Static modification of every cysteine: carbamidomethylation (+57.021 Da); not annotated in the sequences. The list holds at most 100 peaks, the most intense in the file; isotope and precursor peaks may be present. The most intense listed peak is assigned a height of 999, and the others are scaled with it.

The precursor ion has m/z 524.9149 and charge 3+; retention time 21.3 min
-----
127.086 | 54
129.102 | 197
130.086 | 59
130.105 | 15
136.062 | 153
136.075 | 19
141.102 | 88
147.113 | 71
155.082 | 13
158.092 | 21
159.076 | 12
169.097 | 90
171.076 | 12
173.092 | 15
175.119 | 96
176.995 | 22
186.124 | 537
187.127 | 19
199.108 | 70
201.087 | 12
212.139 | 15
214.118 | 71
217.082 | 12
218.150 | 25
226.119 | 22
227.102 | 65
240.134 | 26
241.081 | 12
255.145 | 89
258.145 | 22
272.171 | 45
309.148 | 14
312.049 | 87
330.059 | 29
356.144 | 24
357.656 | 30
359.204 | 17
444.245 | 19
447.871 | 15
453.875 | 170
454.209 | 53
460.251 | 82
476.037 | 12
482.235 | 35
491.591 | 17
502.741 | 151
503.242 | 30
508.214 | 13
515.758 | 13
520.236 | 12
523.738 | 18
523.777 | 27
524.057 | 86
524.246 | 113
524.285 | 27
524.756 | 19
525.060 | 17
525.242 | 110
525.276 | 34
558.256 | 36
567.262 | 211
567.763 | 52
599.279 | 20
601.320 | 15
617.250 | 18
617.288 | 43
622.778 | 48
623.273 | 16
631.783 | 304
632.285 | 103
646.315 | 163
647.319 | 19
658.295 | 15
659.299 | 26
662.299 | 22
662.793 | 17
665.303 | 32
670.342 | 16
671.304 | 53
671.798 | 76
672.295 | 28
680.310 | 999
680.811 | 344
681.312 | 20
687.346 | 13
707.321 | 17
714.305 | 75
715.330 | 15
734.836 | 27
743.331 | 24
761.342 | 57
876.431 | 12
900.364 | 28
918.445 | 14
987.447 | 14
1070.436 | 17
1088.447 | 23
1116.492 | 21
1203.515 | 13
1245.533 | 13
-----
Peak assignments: y1-NH3 158.092, y1 175.119, a2 186.124, a2+i 187.127, int(PE-CO) 199.108, b2 214.118, int(ES) 217.082, int(PE) 227.102, y2-NH3 255.145, y2 272.171, int(PEE) 356.144, y3 359.204, y12^3 453.875, y12^3+i 454.209, y4 460.251, y9^2 502.741, y9^2+i 503.242, y10-H2O^2 558.256, y10^2 567.262, y10^2+i 567.763, int(PEESR) 599.279, y11-H2O^2 622.778, y11^2 631.783, y11^2+i 632.285, y6 646.315, y6+i 647.319, y12-H2O^2 671.304, y12-NH3^2 671.798, y12-NH3^2+i 672.295, y12^2 680.310, y12^2+i 680.811, y12^2+2i 681.312, int(PEESRN[Deamidated]) 714.305, y7-H2O 743.331, y7 761.342, y9-NH3 987.447, y10-NH3 1116.492, y11-NH3 1245.533
Call: NVPEESRN[Deamidated]GETSPR [high, 99%]
Calculated monoisotopic mass: 1571.7176 Da
Matched intensity: 67%
Bond coverage: 10 of 13
Organism: Homo sapiens
Order not fixed by the main ion series: N1-V2, S6-R7, G9-E10

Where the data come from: Sample organism: Homo sapiens. Sample details: clinical group: histologically normal; time: fetal; material: liver; extract: basic reversed-phase peptide fractionation; method: basic reversed-phase fractionation, LTQ Orbitrap Elite; fraction: 23. Fragmented by HCD.